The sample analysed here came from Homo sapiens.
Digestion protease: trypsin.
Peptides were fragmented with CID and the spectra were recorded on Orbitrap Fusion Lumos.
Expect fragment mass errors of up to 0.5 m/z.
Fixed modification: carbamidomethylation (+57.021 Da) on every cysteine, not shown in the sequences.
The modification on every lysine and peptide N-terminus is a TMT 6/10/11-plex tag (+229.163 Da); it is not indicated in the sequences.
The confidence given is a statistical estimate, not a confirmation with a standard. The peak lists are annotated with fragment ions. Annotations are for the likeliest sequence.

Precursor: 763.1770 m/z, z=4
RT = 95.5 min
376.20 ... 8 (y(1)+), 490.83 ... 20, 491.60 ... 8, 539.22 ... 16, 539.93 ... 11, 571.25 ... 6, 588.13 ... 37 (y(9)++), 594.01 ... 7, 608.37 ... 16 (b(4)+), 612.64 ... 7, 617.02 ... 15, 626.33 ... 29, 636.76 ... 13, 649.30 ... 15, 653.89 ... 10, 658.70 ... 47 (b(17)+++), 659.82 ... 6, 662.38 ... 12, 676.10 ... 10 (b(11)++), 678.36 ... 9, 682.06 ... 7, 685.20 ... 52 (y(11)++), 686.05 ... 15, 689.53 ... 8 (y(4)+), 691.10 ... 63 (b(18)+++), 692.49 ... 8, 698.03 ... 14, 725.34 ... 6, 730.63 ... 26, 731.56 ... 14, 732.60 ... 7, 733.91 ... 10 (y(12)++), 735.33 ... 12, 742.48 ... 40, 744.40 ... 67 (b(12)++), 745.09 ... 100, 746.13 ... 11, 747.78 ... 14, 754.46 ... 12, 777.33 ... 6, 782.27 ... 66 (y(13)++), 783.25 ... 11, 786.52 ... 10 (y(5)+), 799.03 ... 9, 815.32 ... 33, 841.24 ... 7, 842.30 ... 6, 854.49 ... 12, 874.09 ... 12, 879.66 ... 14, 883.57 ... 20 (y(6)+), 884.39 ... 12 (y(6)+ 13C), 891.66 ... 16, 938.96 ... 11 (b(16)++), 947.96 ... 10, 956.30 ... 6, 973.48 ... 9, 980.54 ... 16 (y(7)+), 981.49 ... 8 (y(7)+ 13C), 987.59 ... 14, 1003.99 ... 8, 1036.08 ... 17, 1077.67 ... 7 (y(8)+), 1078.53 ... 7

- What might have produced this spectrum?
  GALHPGCFAPLHPPPPPPPPPAELK [99%]

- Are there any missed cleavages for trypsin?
  None present.